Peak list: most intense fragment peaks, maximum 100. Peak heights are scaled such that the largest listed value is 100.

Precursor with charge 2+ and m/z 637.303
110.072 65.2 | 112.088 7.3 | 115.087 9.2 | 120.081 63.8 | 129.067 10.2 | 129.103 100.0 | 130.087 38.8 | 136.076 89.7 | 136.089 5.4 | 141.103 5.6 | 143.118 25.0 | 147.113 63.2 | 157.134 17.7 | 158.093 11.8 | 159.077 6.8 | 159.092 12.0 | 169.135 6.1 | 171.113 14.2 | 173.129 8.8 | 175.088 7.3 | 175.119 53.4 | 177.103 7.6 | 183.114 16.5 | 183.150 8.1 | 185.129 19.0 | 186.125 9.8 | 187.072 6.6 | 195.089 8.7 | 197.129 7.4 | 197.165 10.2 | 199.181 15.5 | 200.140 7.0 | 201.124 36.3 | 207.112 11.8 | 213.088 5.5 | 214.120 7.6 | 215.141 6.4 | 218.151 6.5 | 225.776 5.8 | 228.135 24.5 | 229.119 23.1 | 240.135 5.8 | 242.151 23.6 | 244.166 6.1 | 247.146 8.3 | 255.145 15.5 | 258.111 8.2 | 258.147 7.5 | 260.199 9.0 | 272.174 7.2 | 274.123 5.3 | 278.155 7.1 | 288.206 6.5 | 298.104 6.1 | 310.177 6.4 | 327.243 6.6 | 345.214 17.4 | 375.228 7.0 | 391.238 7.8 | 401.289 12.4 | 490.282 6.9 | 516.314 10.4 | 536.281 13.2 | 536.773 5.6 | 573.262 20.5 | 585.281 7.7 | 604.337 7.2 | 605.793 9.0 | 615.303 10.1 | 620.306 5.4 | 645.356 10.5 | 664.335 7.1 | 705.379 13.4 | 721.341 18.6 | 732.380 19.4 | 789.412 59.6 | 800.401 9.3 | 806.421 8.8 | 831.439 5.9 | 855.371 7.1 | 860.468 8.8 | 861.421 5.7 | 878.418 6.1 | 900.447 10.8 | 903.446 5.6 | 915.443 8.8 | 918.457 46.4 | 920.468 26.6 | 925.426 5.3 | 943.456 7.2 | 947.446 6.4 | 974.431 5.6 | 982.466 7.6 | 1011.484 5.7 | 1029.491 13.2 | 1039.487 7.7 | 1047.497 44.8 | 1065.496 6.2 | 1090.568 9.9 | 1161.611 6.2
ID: SDRDFYAFPR
ID confidence: 0.99
Runners-up: none found
Modified residues: none
Calculated monoisotopic mass: 1272.5887 Da
Share of listed intensity explained: 19%
Residues whose order the peaks leave open: S1-D2, D4-Y6
Fragment assignments:
y1: 175.119
y2: 272.174
y4: 490.282
y7: 915.443
y8++: 536.281
b7: 855.371
y1-NH3: 158.093
y2-NH3: 255.145
y9-NH3++: 585.281
R-NH3 immonium: 112.088
F immonium: 120.081
Y immonium: 136.076

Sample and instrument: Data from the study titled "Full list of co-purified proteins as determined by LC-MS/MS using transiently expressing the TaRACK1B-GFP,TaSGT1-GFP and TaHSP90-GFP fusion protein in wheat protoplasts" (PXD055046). The biological source of the sample is Triticum aestivum. The protease here was trypsin. Note that fragmentation was by HCD.